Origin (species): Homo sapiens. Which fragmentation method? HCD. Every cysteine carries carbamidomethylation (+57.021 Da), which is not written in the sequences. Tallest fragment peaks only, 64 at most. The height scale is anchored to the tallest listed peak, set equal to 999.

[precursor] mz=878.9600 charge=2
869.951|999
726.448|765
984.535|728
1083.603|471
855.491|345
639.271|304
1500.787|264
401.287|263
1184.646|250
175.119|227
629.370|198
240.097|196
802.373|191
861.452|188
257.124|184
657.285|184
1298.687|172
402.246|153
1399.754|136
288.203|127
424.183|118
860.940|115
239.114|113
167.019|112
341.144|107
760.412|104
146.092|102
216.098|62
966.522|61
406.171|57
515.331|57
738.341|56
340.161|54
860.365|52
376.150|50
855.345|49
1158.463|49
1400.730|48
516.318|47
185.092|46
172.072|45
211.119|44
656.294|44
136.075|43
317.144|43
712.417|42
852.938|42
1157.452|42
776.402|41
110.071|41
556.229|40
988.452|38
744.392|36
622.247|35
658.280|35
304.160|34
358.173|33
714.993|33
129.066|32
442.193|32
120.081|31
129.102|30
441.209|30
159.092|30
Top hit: QQTTNTVEEPLDLIR
Assignment confidence: almost certain
Molecular formula: C74H125N21O28; Source protein: U6 snRNA-associated Sm-like protein LSm3 (LSM3, P62310)
Fragment matches:
- y1, 175.119
- y2, 288.203
- y3, 401.287
- y4, 516.318
- y6, 726.448
- y7, 855.491
- y8, 984.535
- y9, 1083.603
- y10, 1184.646
- y11, 1298.687
- y12, 1399.754
- y13, 1500.787
- b2, 257.124
- b3, 358.173
- y8-H2O, 966.522
- b2-H2O, 239.114
- b2-NH3, 240.097
- b3-H2O, 340.161
- b3-NH3, 341.144
- b4-H2O, 441.209
- b4-NH3, 442.193
- b5-NH3, 556.229
- b6-H2O, 656.294
- b6-NH3, 657.285
- parent-H2O^2, 869.951
- int. TN, 216.098
- int. TTN, 317.144